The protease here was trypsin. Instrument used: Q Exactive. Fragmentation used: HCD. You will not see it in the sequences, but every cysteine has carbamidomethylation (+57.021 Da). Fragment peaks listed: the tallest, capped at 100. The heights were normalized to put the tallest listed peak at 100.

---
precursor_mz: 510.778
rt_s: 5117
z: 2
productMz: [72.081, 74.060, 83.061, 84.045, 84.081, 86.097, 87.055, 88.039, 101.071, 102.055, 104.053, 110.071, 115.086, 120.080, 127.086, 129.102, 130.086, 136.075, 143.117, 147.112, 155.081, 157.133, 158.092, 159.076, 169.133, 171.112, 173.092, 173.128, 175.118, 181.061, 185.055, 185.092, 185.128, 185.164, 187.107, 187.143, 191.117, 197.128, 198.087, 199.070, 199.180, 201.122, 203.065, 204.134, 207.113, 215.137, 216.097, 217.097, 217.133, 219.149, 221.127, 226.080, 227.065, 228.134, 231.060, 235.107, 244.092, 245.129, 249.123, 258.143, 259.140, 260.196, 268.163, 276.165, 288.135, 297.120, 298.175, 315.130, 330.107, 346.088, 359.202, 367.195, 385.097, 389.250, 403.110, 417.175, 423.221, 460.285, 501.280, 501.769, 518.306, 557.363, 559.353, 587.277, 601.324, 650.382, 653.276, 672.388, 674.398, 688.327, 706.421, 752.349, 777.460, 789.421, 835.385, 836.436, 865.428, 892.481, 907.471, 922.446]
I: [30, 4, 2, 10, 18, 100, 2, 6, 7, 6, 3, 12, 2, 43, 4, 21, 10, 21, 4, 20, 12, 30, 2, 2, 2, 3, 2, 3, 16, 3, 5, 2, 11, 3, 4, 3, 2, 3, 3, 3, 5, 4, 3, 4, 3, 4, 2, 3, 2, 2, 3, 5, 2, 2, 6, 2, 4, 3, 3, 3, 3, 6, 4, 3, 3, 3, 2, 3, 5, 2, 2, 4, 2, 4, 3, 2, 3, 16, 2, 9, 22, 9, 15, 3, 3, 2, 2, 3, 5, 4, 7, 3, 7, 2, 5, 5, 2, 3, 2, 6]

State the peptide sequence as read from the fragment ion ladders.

The precursor sits at m/z 510.778 with charge 2+, so the neutral mass is 1019.541 Da.

y series, reading in from the C-terminus, initial value water plus a proton (19.018):
y1 175.118: +156.100 = R
y2 276.165: +101.047 = T
y3 389.250: +113.085 = L/I
y4 460.285: +71.035 = A
y5 559.353: +99.068 = V
y6 706.421: +147.068 = F
y7 777.460: +71.039 = A
y8 892.481: +115.021 = D
From the final y ion to the full peptide (MH+): 128.07 = Q

b series, reading in from the N-terminus, initial value a proton (1.007):
b2 244.092: +243.085 = a gap that fits D + Q, or E + N, or G + W (order open)
b3 315.130: +71.038 = A

Record: peptide QDAFVALTR, matched; mass 1019.540 Da, calculated. Telling L from I takes more than these masses.

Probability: 0.99
Fragment ions: 86.10 immonium L/I, 120.08 immonium F, 157.13 internal AL-CO, 72.08 immonium V, 460.29 y4+, 175.12 y1+, 559.35 y5+, 185.13 internal AL, 84.05 immonium Q-NH3, 501.77 prec-H2O++, 777.46 y7+, 101.07 a1+, 706.42 y6+, 88.04 immonium D, 226.08 b2-H2O+, 244.09 b2+, 215.14 internal LT, 389.25 y3+, 74.06 immonium T, 143.12 internal VA-CO, 892.48 y8+, 276.17 y2+, 197.13 internal LT-H2O, 315.13 b3+, 187.14 internal LT-CO, 259.14 y2-NH3+, 297.12 b3-H2O+, 171.11 internal VA, 158.09 y1-NH3+, 216.10 a2+, 227.07 b2-NH3+